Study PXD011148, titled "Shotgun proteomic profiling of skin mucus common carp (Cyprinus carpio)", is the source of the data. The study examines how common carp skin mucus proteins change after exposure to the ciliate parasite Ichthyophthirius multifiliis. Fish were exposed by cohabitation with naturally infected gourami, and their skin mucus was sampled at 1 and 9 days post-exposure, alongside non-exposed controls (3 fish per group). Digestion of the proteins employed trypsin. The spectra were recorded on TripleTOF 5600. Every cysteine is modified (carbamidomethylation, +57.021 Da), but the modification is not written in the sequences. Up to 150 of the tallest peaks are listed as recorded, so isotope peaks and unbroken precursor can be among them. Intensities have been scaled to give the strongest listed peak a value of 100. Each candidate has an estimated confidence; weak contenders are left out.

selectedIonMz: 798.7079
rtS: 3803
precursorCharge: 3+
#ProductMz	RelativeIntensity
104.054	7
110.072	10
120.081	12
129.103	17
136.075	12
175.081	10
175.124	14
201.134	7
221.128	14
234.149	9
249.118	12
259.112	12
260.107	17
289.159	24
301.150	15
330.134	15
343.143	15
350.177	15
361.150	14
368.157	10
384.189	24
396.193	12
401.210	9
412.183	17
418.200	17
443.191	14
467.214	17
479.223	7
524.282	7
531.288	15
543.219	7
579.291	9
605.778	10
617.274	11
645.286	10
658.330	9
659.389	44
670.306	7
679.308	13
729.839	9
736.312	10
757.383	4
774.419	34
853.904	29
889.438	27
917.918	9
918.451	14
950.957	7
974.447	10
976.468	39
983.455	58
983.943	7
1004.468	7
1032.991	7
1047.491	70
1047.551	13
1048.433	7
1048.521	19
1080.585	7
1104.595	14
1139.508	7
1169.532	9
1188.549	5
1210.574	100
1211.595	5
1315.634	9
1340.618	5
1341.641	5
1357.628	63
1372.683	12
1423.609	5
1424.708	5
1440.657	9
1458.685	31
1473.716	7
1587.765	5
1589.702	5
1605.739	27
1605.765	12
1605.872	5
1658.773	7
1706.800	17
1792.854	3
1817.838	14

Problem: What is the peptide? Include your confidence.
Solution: AGSNVMQTFTFYASDDKLENR
How sure: confident
Close rivals: none in contention

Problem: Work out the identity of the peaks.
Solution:
104.05 immonium M
120.08 immonium F
136.08 immonium Y
260.11 internal MQ
289.16 y2
301.15 internal SNV
396.19 internal FTF
412.18 b5-17
418.20 y3
531.29 y4
543.22 b6-17
605.78 y10(2+)
659.39 y5
670.31 b7-18
729.84 y12(2+)
757.38 y6-17
774.42 y6
853.90 y14(2+)
889.44 y7
917.92 y15(2+)
974.45 y16-18(2+)
976.47 y8
983.46 y16(2+)
1032.99 y17(2+)
1047.49 y9
1210.57 y10
1340.62 y11-17
1357.63 y11
1440.66 y12-18
1458.69 y12
1587.77 y13-18
1605.77 y13
1706.80 y14
1817.84 y15-17

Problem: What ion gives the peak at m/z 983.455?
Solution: The ion y16(2+) gives the peak at m/z 983.455; it corresponds to the last 16 residues (MQTFTFYASDDKLENR), charge 2+.